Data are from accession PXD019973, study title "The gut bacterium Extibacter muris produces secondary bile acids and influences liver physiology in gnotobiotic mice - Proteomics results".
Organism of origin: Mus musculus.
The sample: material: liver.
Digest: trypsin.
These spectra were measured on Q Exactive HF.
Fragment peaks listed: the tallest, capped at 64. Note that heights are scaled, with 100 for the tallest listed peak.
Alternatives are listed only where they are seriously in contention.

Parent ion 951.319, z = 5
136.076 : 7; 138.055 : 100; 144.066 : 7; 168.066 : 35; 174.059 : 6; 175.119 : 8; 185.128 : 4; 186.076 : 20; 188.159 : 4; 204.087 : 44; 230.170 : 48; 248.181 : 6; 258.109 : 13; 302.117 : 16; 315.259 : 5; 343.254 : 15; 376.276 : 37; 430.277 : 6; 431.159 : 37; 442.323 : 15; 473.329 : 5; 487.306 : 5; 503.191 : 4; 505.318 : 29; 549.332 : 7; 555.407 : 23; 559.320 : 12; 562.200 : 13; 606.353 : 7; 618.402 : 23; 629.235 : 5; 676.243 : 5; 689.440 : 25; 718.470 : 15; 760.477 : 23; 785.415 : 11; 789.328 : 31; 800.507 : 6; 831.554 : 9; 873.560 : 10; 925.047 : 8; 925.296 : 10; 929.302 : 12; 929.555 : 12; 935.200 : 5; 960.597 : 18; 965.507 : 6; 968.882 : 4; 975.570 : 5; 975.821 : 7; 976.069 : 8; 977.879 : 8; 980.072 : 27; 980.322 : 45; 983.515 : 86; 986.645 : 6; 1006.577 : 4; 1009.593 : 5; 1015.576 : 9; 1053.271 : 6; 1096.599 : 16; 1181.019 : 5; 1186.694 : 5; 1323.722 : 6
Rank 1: [+229.1629]-LVLYLEHNLEK[+229.1629]NSTK[+229.1629]EEILAALEK[+229.1629] carrying about 1038 Da of N-glycan of unsettled composition
Est. probability: 90%
Precursor neutral mass: 4751.559 Da
Fragment matches:
- 136.076: Imm-Y
- 138.055: HexNAc fragment
- 144.066: HexNAc fragment
- 168.066: HexNAc-2H2O
- 185.128: internal LA
- 186.076: HexNAc-H2O
- 204.087: HexNAc
- 230.170: whole tag
- 315.259: a(1)
- 343.254: b(1)
- 376.276: y(1)
- 442.323: b(2)
- 487.306: y(2)-H2O
- 505.318: y(2)
- 549.332: b(7)++
- 555.407: b(3)
- 606.353: b(8)++
- 618.402: y(3)
- 689.440: y(4)
- 718.470: b(4)
- 760.477: y(5)
- 831.554: b(5)
- 873.560: y(6)
- 929.302: Y0++++
- 929.555: Y0++++ iso1
- 960.597: b(6)
- 980.072: Y1++++
- 980.322: Y1++++ iso1
- 986.645: y(7)
- 1006.577: b(13)++
- 1186.694: y(15)-H2O++